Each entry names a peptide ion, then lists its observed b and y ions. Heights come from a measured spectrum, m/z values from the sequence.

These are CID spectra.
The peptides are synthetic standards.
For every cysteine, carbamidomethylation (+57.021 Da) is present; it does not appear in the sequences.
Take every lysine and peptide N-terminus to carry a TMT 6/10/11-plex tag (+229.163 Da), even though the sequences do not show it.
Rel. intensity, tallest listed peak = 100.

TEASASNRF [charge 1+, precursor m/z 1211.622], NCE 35
436.230	3	y3
460.260	11	b2
523.262	4	y4
531.298	6	b3
594.299	6	y5
618.330	19	b4
681.331	6	y6
689.367	22	b5
752.369	100	y7
776.399	18	b6
881.411	6	y8
890.442	32	b7
1046.543	84	b8

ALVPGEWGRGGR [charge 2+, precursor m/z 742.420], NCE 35
289.162	6	y3
301.207	22	b1
344.686	2	y6++
414.291	53	b2
486.244	8	y9++
502.284	3	y5
513.360	100	b3
535.778	4	y10++
592.320	6	y11++
598.343	6	b9++
610.413	2	b4
626.854	4	b10++
655.364	22	b11++
667.434	3	b5
688.364	86	y6
796.477	40	b6
817.406	3	y7
874.428	4	y8
971.481	68	y9
982.556	4	b7
1039.577	2	b8
1070.549	10	y10
1183.633	7	y11
1195.678	6	b9
1252.700	3	b10
1309.721	9	b11

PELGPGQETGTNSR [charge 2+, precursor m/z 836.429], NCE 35
376.194	12	y3
446.710	3	y8++
456.266	100	b2
477.242	4	y4
534.263	9	y5
552.257	3	y11++
569.350	51	b3
608.799	7	y12++
626.371	33	b4
635.311	56	y6
673.321	7	y13++
723.424	4	b5
764.353	17	y7
780.445	16	b6
892.412	3	y8
908.504	24	b7
949.433	10	y9
1037.547	43	b8
1046.486	59	y10
1103.508	76	y11
1138.594	18	b9
1195.616	12	b10
1216.592	53	y12
1296.663	6	b11
1345.634	5	y13
1410.706	4	b12
1497.738	15	b13

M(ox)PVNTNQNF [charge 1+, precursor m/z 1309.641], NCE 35
377.206	3	b1
408.188	1	y3
522.231	1	y4
573.327	20	b3
623.278	16	y5
687.370	9	b4
737.321	4	y6
788.417	8	b5
836.390	2	y7
902.460	10	b6
933.442	100	y8
1030.519	24	b7
1144.562	41	b8

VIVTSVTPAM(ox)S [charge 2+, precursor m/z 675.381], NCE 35
253.085	4	y2
421.175	61	y4
442.323	1	b2
522.223	29	y5
541.391	3	b3
621.291	2	y6
642.439	4	b4
708.323	2	y7
729.471	1	b5
809.371	2	y8
828.539	34	b6
908.439	1	y9
929.587	100	b7
1097.677	4	b9

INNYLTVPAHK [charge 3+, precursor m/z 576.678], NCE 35
257.171	26	y2++
292.690	6	y3++
341.216	61	y4++
343.254	1	b1
376.276	20	y1
390.750	8	y5++
441.274	2	y6++
457.297	8	b2
513.335	17	y2
584.372	7	y3
676.880	4	b10++
681.424	100	y4
693.391	1	y10++
734.403	16	b4
780.493	3	y5
847.488	8	b5
881.541	4	y6
948.535	14	b6
1047.604	23	b7
1215.693	2	b9